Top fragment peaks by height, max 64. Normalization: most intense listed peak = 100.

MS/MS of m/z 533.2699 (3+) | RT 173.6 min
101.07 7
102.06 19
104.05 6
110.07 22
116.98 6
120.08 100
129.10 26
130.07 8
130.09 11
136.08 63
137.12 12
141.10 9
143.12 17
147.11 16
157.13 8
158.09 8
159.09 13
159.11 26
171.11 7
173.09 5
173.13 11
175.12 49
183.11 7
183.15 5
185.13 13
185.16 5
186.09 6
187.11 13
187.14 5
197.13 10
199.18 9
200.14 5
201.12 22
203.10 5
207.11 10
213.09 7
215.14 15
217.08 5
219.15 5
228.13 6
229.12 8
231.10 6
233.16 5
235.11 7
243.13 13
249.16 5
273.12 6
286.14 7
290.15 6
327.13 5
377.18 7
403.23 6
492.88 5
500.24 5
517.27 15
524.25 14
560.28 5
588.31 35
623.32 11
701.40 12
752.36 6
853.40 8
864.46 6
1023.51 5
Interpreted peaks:
- 175.12: y1
- 290.15: y2
- 403.23: y3
- 517.27: y4
- 588.31: y5
- 701.40: y6
- 864.46: y7
- 235.11: b2
- 158.09: y1-NH3
- 273.12: y2-NH3
- 500.24: y4-NH3
- 207.11: a2
- 157.13: int(AL-CO)
- 185.13: int(AL)
- 186.09: int(AN)
- 200.14: int(NL-CO)
- 201.12: int(LD-CO)
- 215.14: int(LE-CO)
- 217.08: int(SE)
- 228.13: int(NL)
- 229.12: int(LD)
- 243.13: int(LE)
- 102.06: immonium E
- 120.08: immonium F
- 136.08: immonium Y
Potential peptides:
1. FSEGALEYLANLDR [99%]
Chemical formula: C71H108N18O24 | Theoretical neutral mass: 1596.7784 Da | Error: +5.9 ppm | Protein: Maestro heat-like repeat-containing protein family member 1 (MROH1, Q8NDA8) | Neutral mass: 1596.788 Da | Stretches of unproven order: F1-S2, E3-E7

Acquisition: This one is from Homo sapiens. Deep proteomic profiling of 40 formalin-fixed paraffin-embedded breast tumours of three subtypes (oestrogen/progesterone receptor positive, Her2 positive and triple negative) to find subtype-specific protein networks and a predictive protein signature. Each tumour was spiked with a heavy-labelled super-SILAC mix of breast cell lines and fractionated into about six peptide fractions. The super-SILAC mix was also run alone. Sample details: material: breast tumour tissue (FFPE) spiked with super-SILAC mix. Digestion was done with trypsin. Peptides were fragmented with HCD.